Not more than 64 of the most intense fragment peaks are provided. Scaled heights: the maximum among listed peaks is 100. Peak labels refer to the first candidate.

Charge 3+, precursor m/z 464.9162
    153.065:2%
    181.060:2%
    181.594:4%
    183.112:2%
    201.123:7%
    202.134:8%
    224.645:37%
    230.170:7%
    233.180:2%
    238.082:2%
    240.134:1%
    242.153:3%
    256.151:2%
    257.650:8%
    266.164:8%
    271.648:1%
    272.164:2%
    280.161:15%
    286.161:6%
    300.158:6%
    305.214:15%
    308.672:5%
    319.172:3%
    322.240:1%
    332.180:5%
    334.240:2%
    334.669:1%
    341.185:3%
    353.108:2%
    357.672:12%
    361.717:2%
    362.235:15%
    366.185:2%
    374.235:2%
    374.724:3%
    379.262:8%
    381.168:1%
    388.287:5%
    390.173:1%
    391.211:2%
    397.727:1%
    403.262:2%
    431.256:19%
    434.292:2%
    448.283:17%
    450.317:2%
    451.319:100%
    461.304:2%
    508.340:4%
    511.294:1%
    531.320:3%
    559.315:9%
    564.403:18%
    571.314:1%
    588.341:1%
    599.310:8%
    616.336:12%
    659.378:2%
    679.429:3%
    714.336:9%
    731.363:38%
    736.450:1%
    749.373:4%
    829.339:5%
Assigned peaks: y1 = 451.319, y2 = 564.403, y3 = 679.429, y4 = 736.450, b1 = 362.235, b5 = 829.339, y1-NH3 = 434.292, b2-H3PO4 = 431.256, b3-H3PO4 = 559.315, b4-H3PO4 = 616.336, b5-H3PO4 = 731.363, a1 = 334.240, whole tag = 305.214
Match: [+304.2071]-GS[+79.9663]QGDIK[+304.2071] (0.99)
Formula: C44[13C]14H100N11[15N]4O21P
Monoisotopic mass: 1391.7307 Da
Mass error: -2.8 ppm
Taxon: Mus musculus

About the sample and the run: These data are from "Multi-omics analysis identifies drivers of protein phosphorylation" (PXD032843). Species sampled: Mus musculus. The proteins had been digested by trypsin. The fragments were produced by HCD.